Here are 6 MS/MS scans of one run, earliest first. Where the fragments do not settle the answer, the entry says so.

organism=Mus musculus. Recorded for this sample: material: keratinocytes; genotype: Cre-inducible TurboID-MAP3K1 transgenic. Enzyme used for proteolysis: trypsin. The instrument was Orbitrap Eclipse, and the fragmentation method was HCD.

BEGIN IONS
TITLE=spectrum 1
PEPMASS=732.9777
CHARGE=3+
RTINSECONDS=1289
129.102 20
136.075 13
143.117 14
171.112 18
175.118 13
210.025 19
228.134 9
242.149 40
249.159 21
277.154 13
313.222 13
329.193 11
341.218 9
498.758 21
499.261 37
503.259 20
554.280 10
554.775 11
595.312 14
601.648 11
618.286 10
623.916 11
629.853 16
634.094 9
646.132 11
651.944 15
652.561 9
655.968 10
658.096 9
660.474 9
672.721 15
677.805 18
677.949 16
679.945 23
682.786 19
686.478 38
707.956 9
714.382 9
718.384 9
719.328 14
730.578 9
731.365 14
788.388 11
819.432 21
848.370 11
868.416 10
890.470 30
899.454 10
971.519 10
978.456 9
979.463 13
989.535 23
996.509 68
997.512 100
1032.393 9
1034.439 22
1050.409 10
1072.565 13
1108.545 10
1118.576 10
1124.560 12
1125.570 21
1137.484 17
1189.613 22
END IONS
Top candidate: KAM[+15.9949]AEEDN[+0.9840]GSIGEETDSSPGR (90%)
Protein's organism: Mus musculus
Neutral mass: 2195.911 Da
Ion assignments:
y1	175.12
y3	329.19
y5	503.26
y6	618.29
y7	719.33
y8	848.37
y10	1034.44
b10	1050.41
b10-H2O	1032.39

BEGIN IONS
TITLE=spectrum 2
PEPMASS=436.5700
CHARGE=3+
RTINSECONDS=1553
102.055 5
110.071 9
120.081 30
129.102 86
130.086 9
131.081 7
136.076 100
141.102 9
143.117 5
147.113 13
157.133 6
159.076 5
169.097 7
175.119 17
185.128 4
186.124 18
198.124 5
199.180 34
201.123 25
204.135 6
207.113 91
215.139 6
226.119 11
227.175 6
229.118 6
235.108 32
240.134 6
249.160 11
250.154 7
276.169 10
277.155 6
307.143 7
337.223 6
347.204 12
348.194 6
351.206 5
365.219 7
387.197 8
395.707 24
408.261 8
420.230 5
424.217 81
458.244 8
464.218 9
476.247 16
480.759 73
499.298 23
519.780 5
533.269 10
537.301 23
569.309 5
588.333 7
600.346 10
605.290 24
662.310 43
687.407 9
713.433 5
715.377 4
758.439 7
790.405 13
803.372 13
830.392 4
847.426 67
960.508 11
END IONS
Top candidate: AYLLGKE[+57.0215]EATR (50%); else AYLLGK[+57.0215]EEATR (15%); else AYLLGKEE[+57.0215]ATR (10%)
Same sequence; the site is what is uncertain.
Neutral mass: 1306.688 Da
Ion assignments, assuming the first:
y1	175.12
y2	276.17
y3	347.20
y4	476.25
y5	662.31
y6	790.41
y6^2	395.71
y7	847.43
y7^2	424.22
y8	960.51
y8^2	480.76
y9^2	537.30
b2	235.11
b3	348.19
y6-NH3^2	387.20
a2	207.11
internal-GK	186.12
internal-LL-CO	199.18
internal-LL	227.18
internal-YL-CO	249.16
internal-YL	277.16
E immonium	102.06
Y immonium	136.08

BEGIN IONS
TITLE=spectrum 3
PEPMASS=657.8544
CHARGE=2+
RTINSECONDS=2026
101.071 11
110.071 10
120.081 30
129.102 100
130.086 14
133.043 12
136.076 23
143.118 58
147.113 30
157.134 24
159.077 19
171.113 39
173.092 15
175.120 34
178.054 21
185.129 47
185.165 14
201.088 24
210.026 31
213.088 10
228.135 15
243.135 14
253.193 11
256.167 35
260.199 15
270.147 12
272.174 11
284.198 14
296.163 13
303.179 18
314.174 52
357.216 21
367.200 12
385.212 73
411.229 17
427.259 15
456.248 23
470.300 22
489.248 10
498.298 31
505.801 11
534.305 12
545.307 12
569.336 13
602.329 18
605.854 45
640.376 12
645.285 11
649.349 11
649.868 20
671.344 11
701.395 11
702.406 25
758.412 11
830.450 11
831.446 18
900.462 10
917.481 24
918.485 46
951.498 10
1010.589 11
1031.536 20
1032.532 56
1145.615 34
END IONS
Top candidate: AVLNSEVLE[+57.0215]QR (75%)
Neutral mass: 1313.694 Da
Ion assignments:
y1	175.12
y2	303.18
y3	489.25
y4	602.33
y5	701.40
y6	830.45
y7	917.48
b2	171.11
b3	284.20
a2	143.12
parent-NH3^2	649.35
Q immonium	101.07

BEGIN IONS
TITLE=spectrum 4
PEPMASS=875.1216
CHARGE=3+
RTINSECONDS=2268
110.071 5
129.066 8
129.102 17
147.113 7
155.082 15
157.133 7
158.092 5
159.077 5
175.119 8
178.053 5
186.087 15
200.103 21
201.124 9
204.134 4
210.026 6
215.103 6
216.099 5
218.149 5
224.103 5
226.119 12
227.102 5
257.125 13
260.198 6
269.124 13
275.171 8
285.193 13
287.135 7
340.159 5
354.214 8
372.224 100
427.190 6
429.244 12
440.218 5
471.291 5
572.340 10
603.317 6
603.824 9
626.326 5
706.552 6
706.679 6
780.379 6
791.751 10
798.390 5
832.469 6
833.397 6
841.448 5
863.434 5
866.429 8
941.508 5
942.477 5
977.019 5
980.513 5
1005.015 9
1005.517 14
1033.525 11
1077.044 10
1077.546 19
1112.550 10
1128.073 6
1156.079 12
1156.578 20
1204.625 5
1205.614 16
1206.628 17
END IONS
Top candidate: AGAISASGPELEGAGH[+57.0215]SKFQVTVPGAK (15%); else AGAISASGPELE[+57.0215]GAGHSKFQVTVPGAK (10%); else AGAISASGPE[+57.0215]LEGAGHSKFQVTVPGAK (10%)
Same sequence; the site is what is uncertain.
Neutral mass: 2622.343 Da
Ion assignments, assuming the first:
y1	147.11
y2	218.15
y3	275.17
y4	372.22
y5	471.29
y6	572.34
y19^2	1005.02
y20^2	1033.53
y22^2	1112.55
y23^2	1156.08
b2	129.07
b3	200.10
b22^2	1077.04
y1-H2O	129.10
y2-NH3	201.12
y4-H2O	354.21
internal-GAG	186.09
internal-ASG	216.10
internal-PGA	226.12
H immonium	110.07
y19^2+i	1005.52
b22^2+i	1077.55
y23^2+i	1156.58

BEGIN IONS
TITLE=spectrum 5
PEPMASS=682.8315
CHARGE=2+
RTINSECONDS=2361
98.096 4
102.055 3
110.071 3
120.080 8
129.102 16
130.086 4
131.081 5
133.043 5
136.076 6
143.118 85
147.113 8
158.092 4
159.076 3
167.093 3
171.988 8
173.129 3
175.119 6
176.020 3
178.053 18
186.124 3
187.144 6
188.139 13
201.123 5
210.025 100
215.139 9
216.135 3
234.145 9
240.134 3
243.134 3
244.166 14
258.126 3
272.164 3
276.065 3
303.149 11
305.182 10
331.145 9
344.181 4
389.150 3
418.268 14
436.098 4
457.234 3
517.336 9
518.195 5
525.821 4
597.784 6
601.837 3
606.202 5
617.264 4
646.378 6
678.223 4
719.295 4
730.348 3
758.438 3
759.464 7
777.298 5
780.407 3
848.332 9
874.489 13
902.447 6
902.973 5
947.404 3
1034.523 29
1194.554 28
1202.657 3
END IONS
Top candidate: [+57.0215]-IC[+57.0215]C[+57.0215]DLEVLASK (90%)
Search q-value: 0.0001
Protein's organism: Mus musculus
Neutral mass: 1363.648 Da
Ion assignments:
y1	147.11
y2	234.15
y3	305.18
y4	418.27
y5	517.34
y6	646.38
y7	759.46
y8	874.49
y9	1034.52
y10	1194.55
y10^2	597.78
b2	331.15
b4	606.20
b5	719.30
b6	848.33
b7	947.40
y1-H2O	129.10
y1-NH3	130.09
y2-H2O	216.14
a1	143.12
a2	303.15
internal-AS-CO	131.08
internal-AS	159.08
internal-LE-CO	215.14
internal-LE	243.13
internal-LAS	272.16
internal-C[+57.0215]D	276.07
internal-C[+57.0215]DL	389.15
internal-C[+57.0215]C[+57.0215]D	436.10
internal-DLEV	457.23
internal-C[+57.0215]DLE	518.20
E immonium	102.06
C(cam) immonium	133.04

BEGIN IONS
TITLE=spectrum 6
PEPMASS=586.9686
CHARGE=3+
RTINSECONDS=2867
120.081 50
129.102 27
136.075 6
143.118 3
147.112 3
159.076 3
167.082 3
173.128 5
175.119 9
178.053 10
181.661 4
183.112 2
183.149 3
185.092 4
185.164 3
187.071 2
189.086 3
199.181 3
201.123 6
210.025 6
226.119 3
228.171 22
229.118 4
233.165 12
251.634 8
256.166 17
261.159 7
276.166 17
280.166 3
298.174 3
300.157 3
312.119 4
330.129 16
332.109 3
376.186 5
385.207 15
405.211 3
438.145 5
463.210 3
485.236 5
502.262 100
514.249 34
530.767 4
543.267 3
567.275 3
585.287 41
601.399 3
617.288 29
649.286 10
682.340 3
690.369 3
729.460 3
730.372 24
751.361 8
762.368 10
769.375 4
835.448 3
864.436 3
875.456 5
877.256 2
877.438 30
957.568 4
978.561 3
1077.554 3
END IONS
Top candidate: [+57.0215]-VVEEAPSIFLDPETR (75%)
Neutral mass: 1757.884 Da
Ion assignments:
y1	175.12
y2	276.17
y3	405.21
y4	502.26
y4^2	251.63
y5	617.29
y6	730.37
y7	877.44
y9	1077.55
b2	256.17
b3	385.21
b4	514.25
b5	585.29
b6	682.34
b7	769.38
y4-NH3	485.24
y9-NH3^2	530.77
b5-H2O	567.28
b7-H2O	751.36
a1	129.10
a2	228.17
internal-PS-H2O	167.08
internal-SI-CO	173.13
internal-SI-H2O	183.11
internal-PS	185.09
internal-SI	201.12
internal-VE	229.12
internal-IF-CO	233.17
internal-IF	261.16
internal-PSI-H2O	280.17
internal-PSI	298.17
internal-EEA-H2O	312.12
internal-EEA	330.13
internal-FLD	376.19
F immonium	120.08